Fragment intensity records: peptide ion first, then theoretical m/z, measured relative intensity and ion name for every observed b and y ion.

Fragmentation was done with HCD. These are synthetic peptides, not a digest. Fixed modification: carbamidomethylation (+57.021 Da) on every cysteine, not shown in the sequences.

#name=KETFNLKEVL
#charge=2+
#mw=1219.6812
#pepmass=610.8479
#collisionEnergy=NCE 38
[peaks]
(132.102 | 0.31) y1+
(231.170 | 0.28) y2+
(258.145 | 0.33) b2+
(359.193 | 0.14) b3+
(367.198 | 0.03) b6++
(488.308 | 0.25) y4+
(495.766 | 0.28) b8++
(506.261 | 0.14) b4+
(545.301 | 0.06) b9++
(601.392 | 0.06) y5+
(620.304 | 0.19) b5+
(733.388 | 1.00) b6+
(861.483 | 0.19) b7+
(963.551 | 0.03) y8+
(990.525 | 0.14) b8+
//

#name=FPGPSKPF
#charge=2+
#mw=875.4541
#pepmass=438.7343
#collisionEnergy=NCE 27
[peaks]
(166.086 | 0.05) y1+
(245.128 | 0.09) b2+
(263.139 | 0.09) y2+
(288.163 | 0.04) y5++
(302.150 | 0.03) b3+
(316.674 | 0.03) y6++
(356.195 | 0.03) b7++
(365.200 | 1.00) y7++
(391.234 | 0.03) y3+
(478.266 | 0.02) y4+
(575.319 | 0.11) y5+
(614.330 | 0.04) b6+
(632.340 | 0.31) y6+
(729.393 | 0.10) y7+
//

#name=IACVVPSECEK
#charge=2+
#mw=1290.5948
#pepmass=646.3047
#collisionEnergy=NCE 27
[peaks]
(185.128 | 0.07) b2+
(345.159 | 0.24) b3+
(436.186 | 0.03) y3+
(444.228 | 0.13) b4+
(543.296 | 0.07) b5+
(554.244 | 0.09) y9++
(565.229 | 0.01) y4+
(652.261 | 0.03) y5+
(749.313 | 1.00) y6+
(848.382 | 0.37) y7+
(947.450 | 0.17) y8+
(1107.481 | 0.08) y9+
(1178.518 | 0.03) y10+
//

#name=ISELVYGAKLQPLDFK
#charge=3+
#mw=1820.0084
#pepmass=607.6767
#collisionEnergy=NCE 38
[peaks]
(147.113 | 0.90) y1+
(201.123 | 0.44) b2+
(294.181 | 0.99) y2+
(330.166 | 1.00) b3+
(409.208 | 0.29) y3+
(443.250 | 0.05) b4+
(481.271 | 0.04) b9++
(494.795 | 0.05) y8++
(522.292 | 0.04) y4+
(558.824 | 0.10) y10++
(619.345 | 0.96) y5+
(640.356 | 0.30) y11++
(689.890 | 0.11) y12++
(746.432 | 0.07) y13++
(747.404 | 0.12) y6+
(854.469 | 0.04) y15++
(860.488 | 0.24) y7+
(961.535 | 0.04) b9+
(988.583 | 0.11) y8+
(1059.620 | 0.06) y9+
(1116.641 | 0.24) y10+
(1279.704 | 0.19) y11+
(1378.773 | 0.04) y12+
//

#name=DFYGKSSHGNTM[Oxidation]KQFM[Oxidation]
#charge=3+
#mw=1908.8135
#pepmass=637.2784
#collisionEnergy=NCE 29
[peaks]
(166.053 | 0.47) y1+
(263.103 | 0.69) b2+
(313.122 | 0.31) y2+
(409.183 | 0.03) y6++
(426.166 | 0.08) b3+
(441.180 | 0.04) y3+
(461.706 | 0.16) b8++
(483.187 | 0.04) b4+
(490.217 | 0.12) b9++
(547.239 | 0.20) b10++
(563.244 | 0.07) y9++
(569.275 | 0.09) y4+
(597.762 | 0.05) b11++
(606.760 | 0.05) y10++
(611.282 | 0.06) b5+
(650.276 | 0.21) y11++
(714.324 | 0.15) y12++
(716.311 | 0.09) y5+
(735.328 | 0.12) b13++
(742.835 | 1.00) y13++
(785.346 | 0.05) b7+
(799.357 | 0.16) b14++
(817.358 | 0.13) y6+
(824.366 | 0.96) y14++
(872.891 | 0.16) b15++
(922.405 | 0.06) b8+
(931.401 | 0.06) y7+
(988.423 | 0.13) y8+
//

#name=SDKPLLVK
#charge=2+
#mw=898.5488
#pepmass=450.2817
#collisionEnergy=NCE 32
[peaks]
(147.113 | 0.52) y1+
(203.066 | 0.10) b2+
(246.181 | 0.24) y2+
(285.205 | 0.02) y5++
(331.161 | 0.04) b3+
(349.252 | 0.22) y6++
(359.265 | 0.13) y3+
(406.766 | 0.10) y7++
(428.214 | 0.02) b4+
(472.349 | 0.07) y4+
(541.298 | 0.13) b5+
(569.402 | 1.00) y5+
(654.382 | 0.30) b6+
(697.497 | 0.19) y6+
(753.451 | 0.09) b7+
(812.524 | 0.03) y7+
//

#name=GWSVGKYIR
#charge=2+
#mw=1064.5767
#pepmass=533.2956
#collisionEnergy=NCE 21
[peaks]
(175.119 | 0.14) y1+
(244.108 | 0.57) b2+
(288.203 | 0.04) y2+
(331.140 | 0.24) b3+
(368.229 | 0.12) y6++
(411.745 | 1.00) y7++
(430.208 | 0.06) b4+
(451.266 | 0.15) y3+
(504.785 | 0.10) y8++
(579.361 | 0.10) y4+
(615.325 | 0.02) b6+
(636.383 | 0.90) y5+
(735.451 | 0.32) y6+
(778.388 | 0.03) b7+
(822.483 | 0.81) y7+
(891.472 | 0.10) b8+
//

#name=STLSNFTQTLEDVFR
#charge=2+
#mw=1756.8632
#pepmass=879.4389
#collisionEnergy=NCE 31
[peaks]
(175.119 | 0.17) y1+
(189.087 | 0.09) b2+
(302.171 | 0.03) b3+
(322.187 | 0.13) y2+
(389.203 | 0.03) b4+
(421.256 | 0.19) y3+
(536.283 | 0.11) y4+
(650.314 | 0.06) b6+
(665.325 | 0.13) y5+
(778.409 | 0.15) y6+
(879.457 | 1.00) y7+
(1007.516 | 0.18) y8+
(1108.563 | 0.47) y9+
(1255.632 | 0.17) y10+
(1369.675 | 0.14) y11+
(1456.707 | 0.10) y12+
//

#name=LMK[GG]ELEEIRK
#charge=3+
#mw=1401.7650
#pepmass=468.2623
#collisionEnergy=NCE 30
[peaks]
(147.113 | 0.06) y1+
(208.653 | 0.04) y3++
(244.138 | 0.02) b3++
(245.132 | 0.11) b2+
(273.174 | 0.05) y4++
(303.214 | 0.12) y2+
(308.660 | 0.02) b4++
(337.695 | 0.06) y5++
(394.237 | 0.11) y6++
(416.298 | 0.30) y3+
(458.759 | 0.09) y7++
(487.270 | 0.08) b3+
(545.341 | 0.54) y4+
(579.828 | 0.94) y8++
(616.312 | 0.14) b4+
(628.837 | 0.02) b9++
(645.348 | 1.00) y9++
(674.383 | 0.59) y5+
(729.396 | 0.07) b5+
(787.467 | 0.33) y6+
(858.439 | 0.03) b6+
(916.510 | 0.30) y7+
(987.482 | 0.02) b7+
(1158.648 | 0.01) y8+
//

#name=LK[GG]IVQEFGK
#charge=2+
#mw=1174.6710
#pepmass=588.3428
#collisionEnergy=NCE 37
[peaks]
(147.113 | 0.26) y1+
(204.134 | 0.48) y2+
(351.203 | 0.72) y3+
(356.229 | 0.30) b2+
(469.313 | 0.21) b3+
(480.245 | 0.36) y4+
(531.801 | 0.08) y8++
(568.382 | 0.06) b4+
(608.304 | 0.35) y5+
(696.440 | 0.04) b5+
(707.372 | 0.79) y6+
(820.456 | 1.00) y7+
(825.483 | 0.04) b6+
(1062.594 | 0.17) y8+
//